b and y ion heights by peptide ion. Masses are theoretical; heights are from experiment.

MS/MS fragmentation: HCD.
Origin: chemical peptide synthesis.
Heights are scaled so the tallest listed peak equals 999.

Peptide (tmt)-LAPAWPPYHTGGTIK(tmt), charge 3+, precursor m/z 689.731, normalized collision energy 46
- 343.254 : 480 = b1
- 376.276 : 400 = y1
- 414.291 : 909 = b2
- 489.360 : 90 = y2
- 511.344 : 170 = b3
- 582.381 : 999 = b4
- 590.407 : 50 = y3
- 647.429 : 70 = y4
- 650.367 : 40 = y10^2
- 704.450 : 250 = y5
- 768.461 : 430 = b5
- 805.498 : 240 = y6
- 942.557 : 50 = y7
- 1202.673 : 40 = y9

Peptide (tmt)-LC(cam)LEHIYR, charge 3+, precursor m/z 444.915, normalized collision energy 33
- 175.119 : 260 = y1
- 294.666 : 749 = y4^2
- 338.182 : 579 = y2
- 343.254 : 250 = b1
- 359.188 : 30 = y5^2
- 415.730 : 20 = y6^2
- 441.739 : 440 = b5^2
- 451.266 : 999 = y3
- 495.745 : 70 = y7^2
- 498.281 : 40 = b6^2
- 503.285 : 949 = b2
- 579.813 : 20 = b7^2
- 588.325 : 709 = y4
- 616.369 : 450 = b3
- 717.368 : 230 = y5
- 745.412 : 629 = b4
- 830.452 : 30 = y6
- 882.471 : 30 = b5
- 990.483 : 40 = y7

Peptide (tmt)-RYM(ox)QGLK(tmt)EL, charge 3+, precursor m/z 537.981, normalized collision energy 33
- 132.102 : 45 = y1
- 193.639 : 96 = b1^2
- 275.171 : 45 = b2^2
- 348.689 : 192 = b3^2
- 386.271 : 64 = b1
- 394.758 : 19 = y5^2
- 412.718 : 70 = b4^2
- 441.229 : 51 = b5^2
- 458.787 : 26 = y6^2
- 497.771 : 51 = b6^2
- 532.305 : 999 = y7^2
- 618.402 : 468 = y3
- 676.400 : 26 = b7^2
- 731.486 : 96 = y4
- 788.508 : 186 = y5
- 916.567 : 32 = y6

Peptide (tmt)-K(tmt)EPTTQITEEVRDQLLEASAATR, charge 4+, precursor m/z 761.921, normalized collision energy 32
- 358.739 : 500 = b2^2
- 572.342 : 250 = b6^2
- 715.392 : 999 = y13^2
- 743.930 : 250 = b9^2
- 808.451 : 749 = b10^2
- 1165.103 : 250 = y21^2

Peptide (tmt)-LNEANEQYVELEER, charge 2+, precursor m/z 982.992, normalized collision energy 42
- 175.119 : 999 = y1
- 304.162 : 519 = y2
- 343.254 : 519 = b1
- 433.204 : 120 = y3
- 457.297 : 460 = b2
- 546.288 : 330 = y4
- 586.340 : 559 = b3
- 657.377 : 340 = b4
- 675.331 : 90 = y5
- 771.420 : 340 = b5
- 774.399 : 80 = y6
- 900.462 : 270 = b6
- 937.463 : 80 = y7
- 1028.521 : 250 = b7
- 1065.521 : 70 = y8
- 1191.584 : 50 = b8
- 1194.564 : 20 = y9
- 1290.653 : 30 = b9
- 1308.607 : 30 = y10
- 1379.644 : 70 = y11

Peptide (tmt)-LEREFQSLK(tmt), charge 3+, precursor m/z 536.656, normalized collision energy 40
- 245.184 : 30 = y2^2
- 314.703 : 210 = b3^2
- 343.254 : 260 = b1
- 376.276 : 929 = y1
- 379.224 : 140 = b4^2
- 452.758 : 50 = b5^2
- 472.297 : 360 = b2
- 489.360 : 480 = y2
- 516.787 : 140 = b6^2
- 560.303 : 240 = b7^2
- 568.835 : 160 = y7^2
- 576.392 : 999 = y3
- 616.845 : 90 = b8^2
- 628.398 : 30 = b3
- 633.356 : 90 = y8^2
- 704.450 : 250 = y4
- 757.441 : 30 = b4
- 851.519 : 160 = y5
- 904.509 : 80 = b5
- 980.561 : 160 = y6
- 1032.568 : 60 = b6
- 1119.600 : 80 = b7
- 1232.684 : 50 = b8

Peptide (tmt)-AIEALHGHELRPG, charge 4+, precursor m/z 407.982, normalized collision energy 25
- 173.092 : 94 = y2
- 301.207 : 375 = b1
- 301.491 : 187 = y8^3
- 329.193 : 94 = y3
- 339.186 : 109 = y9^3
- 353.536 : 62 = b8^3
- 354.693 : 47 = y6^2
- 362.865 : 156 = y10^3
- 383.204 : 187 = y7^2
- 396.551 : 47 = b9^3
- 414.291 : 718 = b2
- 432.761 : 31 = b6^2
- 442.277 : 203 = y4
- 451.733 : 999 = y8^2
- 461.271 : 31 = b7^2
- 486.279 : 16 = b11^3
- 508.275 : 297 = y9^2
- 529.801 : 94 = b8^2
- 543.334 : 390 = b3
- 543.794 : 484 = y10^2
- 571.320 : 140 = y5
- 594.322 : 31 = b9^2
- 608.315 : 156 = y11^2
- 614.371 : 312 = b4
- 708.379 : 62 = y6
- 727.455 : 62 = b5
- 765.400 : 140 = y7

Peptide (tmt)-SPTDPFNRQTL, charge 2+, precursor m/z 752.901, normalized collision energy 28
- 233.150 : 10 = y2
- 317.202 : 230 = b1
- 572.801 : 60 = b8^2
- 594.804 : 20 = y10^2
- 630.330 : 999 = b4
- 636.830 : 20 = b9^2
- 687.354 : 40 = b10^2
- 727.382 : 10 = b5
- 874.451 : 20 = b6
- 875.473 : 699 = y7
- 988.494 : 10 = b7
- 1188.601 : 70 = y10

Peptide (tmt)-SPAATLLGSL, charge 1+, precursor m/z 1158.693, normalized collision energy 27
- 317.202 : 250 = b1
- 485.292 : 140 = b3
- 556.329 : 290 = b4
- 603.371 : 10 = y6
- 657.377 : 400 = b5
- 770.461 : 709 = b6
- 842.498 : 330 = y9
- 883.545 : 999 = b7
- 940.567 : 340 = b8
- 1027.599 : 330 = b9

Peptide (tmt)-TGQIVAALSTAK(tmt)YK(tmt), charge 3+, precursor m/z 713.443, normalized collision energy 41
- 331.218 : 320 = b1
- 376.276 : 519 = y1
- 388.239 : 210 = b2
- 448.802 : 100 = y3^2
- 484.321 : 110 = y4^2
- 516.298 : 999 = b3
- 534.845 : 130 = y5^2
- 539.339 : 500 = y2
- 578.361 : 200 = y6^2
- 629.382 : 879 = b4
- 634.903 : 100 = y7^2
- 670.421 : 100 = y8^2
- 705.940 : 160 = y9^2
- 728.450 : 500 = b5
- 755.474 : 200 = y10^2
- 799.488 : 460 = b6
- 800.495 : 280 = b12^2
- 812.016 : 40 = y11^2
- 870.525 : 380 = b7
- 882.027 : 50 = b13^2
- 896.597 : 130 = y3
- 904.556 : 30 = y13^2
- 967.634 : 160 = y4
- 983.609 : 210 = b8
- 1068.682 : 120 = y5
- 1070.641 : 60 = b9
- 1155.714 : 220 = y6
- 1242.725 : 20 = b11
- 1268.798 : 90 = y7
- 1339.835 : 70 = y8
- 1410.872 : 100 = y9
- 1509.940 : 40 = y10

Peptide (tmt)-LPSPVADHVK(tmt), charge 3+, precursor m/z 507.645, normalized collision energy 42
- 306.705 : 180 = y3^2
- 343.254 : 549 = b1
- 364.219 : 30 = y4^2
- 376.276 : 999 = y1
- 399.737 : 50 = y5^2
- 440.307 : 40 = b2
- 449.271 : 20 = y6^2
- 475.344 : 659 = y2
- 497.798 : 80 = y7^2
- 523.795 : 20 = b8^2
- 527.339 : 849 = b3
- 541.314 : 20 = y8^2
- 589.840 : 20 = y9^2
- 612.403 : 210 = y3
- 723.460 : 90 = b5
- 727.430 : 70 = y4
- 794.497 : 40 = b6
- 798.467 : 100 = y5
- 897.536 : 20 = y6
- 909.524 : 150 = b7